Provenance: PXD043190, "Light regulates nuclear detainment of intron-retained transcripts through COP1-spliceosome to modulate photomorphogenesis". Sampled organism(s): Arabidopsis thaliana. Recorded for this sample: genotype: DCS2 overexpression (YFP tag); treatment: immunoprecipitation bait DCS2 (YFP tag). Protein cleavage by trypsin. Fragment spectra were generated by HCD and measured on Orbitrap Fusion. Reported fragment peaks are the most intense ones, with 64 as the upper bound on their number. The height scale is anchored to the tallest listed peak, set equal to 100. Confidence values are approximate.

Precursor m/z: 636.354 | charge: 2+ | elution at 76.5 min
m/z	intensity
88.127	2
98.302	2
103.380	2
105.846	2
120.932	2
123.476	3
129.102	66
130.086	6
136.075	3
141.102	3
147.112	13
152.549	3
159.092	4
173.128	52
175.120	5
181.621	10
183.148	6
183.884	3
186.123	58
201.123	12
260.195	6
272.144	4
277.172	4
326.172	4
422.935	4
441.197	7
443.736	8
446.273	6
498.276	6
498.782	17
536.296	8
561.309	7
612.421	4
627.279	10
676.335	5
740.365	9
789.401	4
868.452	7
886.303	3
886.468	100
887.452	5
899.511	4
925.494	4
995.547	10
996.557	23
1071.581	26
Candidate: SIGKPLDDWLK (99%)
Modified residues: none | Calculated mass: 1270.6921 Da | Cleavages seen: 8 of 10 | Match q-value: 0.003 | Observed mass: 1270.693 Da | Order not fixed by the main ion series: S1-I2, G3-K4
Annotated peaks:
* 129.102 = y1-H2O
* 130.086 = y1-NH3
* 147.112 = y1
* 159.092 = Imm-W
* 173.128 = a2
* 186.123 = internal GK
* 201.123 = b2
* 260.195 = y2
* 326.172 = internal PLD
* 441.197 = internal PLDD
* 443.736 = y7(2+)
* 446.273 = y3
* 498.782 = y8-H2O(2+)
* 536.296 = y9(2+)
* 561.309 = y4
* 627.279 = internal PLDDW
* 676.335 = y5
* 740.365 = internal PLDDWL
* 789.401 = y6
* 868.452 = y7-H2O
* 886.468 = y7
* 996.557 = y8-H2O
* 1071.581 = y9